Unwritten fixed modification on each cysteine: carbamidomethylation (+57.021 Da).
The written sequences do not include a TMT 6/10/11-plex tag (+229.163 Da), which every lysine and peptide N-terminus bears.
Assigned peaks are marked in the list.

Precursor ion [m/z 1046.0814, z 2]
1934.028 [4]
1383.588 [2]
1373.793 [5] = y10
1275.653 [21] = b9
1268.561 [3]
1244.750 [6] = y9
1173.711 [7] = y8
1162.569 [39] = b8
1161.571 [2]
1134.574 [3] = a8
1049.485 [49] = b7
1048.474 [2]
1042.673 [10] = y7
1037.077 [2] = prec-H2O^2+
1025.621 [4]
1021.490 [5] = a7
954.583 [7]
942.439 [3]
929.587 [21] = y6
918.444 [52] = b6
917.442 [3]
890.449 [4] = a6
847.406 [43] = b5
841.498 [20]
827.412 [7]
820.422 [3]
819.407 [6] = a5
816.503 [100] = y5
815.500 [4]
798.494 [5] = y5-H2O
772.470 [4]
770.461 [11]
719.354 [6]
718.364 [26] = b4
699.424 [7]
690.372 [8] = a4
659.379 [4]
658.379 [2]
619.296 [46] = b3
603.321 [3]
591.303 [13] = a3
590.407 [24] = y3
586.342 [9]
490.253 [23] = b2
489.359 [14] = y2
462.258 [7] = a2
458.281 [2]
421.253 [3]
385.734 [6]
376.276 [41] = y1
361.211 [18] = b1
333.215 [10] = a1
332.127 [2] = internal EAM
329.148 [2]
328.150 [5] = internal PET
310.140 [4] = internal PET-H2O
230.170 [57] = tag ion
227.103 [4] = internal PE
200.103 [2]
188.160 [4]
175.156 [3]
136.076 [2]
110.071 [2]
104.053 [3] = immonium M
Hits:
#1 MEEVEAMLLPETLK, 0.99
Modified residues: only the fixed ones
Calculated mass: 2090.1409 Da
Share of listed intensity explained: 83%

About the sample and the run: Source organism: Homo sapiens. The sample: run type: fraction series; material: synovial tissue; mixed groups: rheumatoid arthritis pools and osteoarthritis pools; extract: high pH reversed-phase peptide fraction. Digest: trypsin. The peptide ions were fragmented by HCD; the mass spectrometer was Q Exactive.